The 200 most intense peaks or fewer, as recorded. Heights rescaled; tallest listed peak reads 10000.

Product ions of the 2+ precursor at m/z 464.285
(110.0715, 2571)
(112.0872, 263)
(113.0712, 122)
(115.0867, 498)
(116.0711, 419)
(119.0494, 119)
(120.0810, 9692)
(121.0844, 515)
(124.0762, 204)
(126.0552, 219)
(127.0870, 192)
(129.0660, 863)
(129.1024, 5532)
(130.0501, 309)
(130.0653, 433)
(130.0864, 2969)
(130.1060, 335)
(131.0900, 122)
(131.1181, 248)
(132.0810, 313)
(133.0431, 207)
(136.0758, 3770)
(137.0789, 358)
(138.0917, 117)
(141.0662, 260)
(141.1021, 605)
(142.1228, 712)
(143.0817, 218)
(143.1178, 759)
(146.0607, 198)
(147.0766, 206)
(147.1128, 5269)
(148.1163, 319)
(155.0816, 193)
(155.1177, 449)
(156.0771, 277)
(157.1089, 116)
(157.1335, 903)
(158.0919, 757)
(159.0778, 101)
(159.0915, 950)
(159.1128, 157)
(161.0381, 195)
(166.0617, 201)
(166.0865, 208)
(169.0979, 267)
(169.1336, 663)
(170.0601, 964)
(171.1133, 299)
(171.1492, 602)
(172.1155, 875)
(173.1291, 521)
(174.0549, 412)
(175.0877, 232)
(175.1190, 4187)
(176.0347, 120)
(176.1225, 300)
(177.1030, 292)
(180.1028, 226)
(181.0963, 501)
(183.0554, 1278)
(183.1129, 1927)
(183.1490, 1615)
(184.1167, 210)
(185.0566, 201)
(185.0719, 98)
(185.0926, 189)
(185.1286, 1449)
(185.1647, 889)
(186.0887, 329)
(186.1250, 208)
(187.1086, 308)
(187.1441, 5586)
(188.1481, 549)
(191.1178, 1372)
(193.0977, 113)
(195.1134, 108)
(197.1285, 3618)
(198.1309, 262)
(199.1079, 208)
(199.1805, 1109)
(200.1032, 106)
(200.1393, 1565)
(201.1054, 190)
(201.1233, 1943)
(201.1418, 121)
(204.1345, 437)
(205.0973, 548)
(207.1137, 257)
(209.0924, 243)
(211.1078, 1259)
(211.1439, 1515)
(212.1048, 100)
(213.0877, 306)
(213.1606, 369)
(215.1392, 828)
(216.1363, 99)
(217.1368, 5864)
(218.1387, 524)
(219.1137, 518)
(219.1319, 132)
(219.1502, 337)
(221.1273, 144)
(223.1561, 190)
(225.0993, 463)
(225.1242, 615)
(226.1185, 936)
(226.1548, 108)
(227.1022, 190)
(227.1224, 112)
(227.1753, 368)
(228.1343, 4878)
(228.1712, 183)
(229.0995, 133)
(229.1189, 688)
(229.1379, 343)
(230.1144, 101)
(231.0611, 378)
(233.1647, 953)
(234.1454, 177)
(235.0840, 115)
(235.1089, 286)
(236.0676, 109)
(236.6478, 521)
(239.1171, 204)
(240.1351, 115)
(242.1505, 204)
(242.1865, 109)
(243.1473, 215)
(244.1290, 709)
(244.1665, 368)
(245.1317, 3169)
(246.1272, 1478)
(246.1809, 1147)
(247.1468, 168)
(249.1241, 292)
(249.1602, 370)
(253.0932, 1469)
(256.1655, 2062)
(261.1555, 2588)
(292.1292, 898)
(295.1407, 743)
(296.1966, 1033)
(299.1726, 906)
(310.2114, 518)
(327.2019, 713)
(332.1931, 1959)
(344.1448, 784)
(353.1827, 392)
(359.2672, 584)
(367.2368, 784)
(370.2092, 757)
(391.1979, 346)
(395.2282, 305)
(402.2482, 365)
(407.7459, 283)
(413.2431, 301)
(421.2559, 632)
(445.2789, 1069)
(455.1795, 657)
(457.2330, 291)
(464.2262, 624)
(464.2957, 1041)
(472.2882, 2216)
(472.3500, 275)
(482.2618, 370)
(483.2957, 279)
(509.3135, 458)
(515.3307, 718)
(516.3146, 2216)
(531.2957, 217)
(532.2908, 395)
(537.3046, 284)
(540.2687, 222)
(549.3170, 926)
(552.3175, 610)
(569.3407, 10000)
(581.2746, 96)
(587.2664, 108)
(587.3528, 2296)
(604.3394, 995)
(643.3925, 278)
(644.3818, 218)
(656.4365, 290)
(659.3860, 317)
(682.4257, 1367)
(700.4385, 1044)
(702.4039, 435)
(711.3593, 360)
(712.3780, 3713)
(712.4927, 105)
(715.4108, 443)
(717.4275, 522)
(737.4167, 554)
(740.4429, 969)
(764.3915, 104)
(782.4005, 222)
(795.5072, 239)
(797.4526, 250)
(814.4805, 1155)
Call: INLAALANK
Match confidence: 99%
Close rivals: none
Mods: none | Calculated mass: 926.5549 Da | Explained intensity: 21% | Bonds covered: 8 of 8 | Order not fixed by the main ion series: none
Peaks accounted for: 129.1024 y1-H2O, 130.0864 y1-NH3, 131.0900 y1-NH3 13C, 147.1128 y1, 148.1163 y1 13C, 200.1393 a2, 201.1418 a2 13C, 211.1078 b2-NH3, 228.1343 b2, 243.1473 y2-H2O, 244.1290 y2-NH3, 261.1555 y2, 332.1931 y3, 395.2282 b4-NH3, 407.7459 y8++, 445.2789 y4, 483.2957 b5, 516.3146 y5, 587.3528 y6, 700.4385 y7, 797.4526 y8-NH3, 814.4805 y8

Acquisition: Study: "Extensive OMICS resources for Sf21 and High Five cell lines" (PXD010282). Organisms in this study: Spodoptera frugiperda and Trichoplusia ni. Conditions of this sample: strain: Sf21; material: cells; extract: tryptic peptides, high pH reversed-phase prefractionated; method: MaxQuant Andromeda peak list, HCD FTMS. Digested with trypsin. Fragment m/z values are singly charged equivalents where a charge could be assigned, and as recorded otherwise.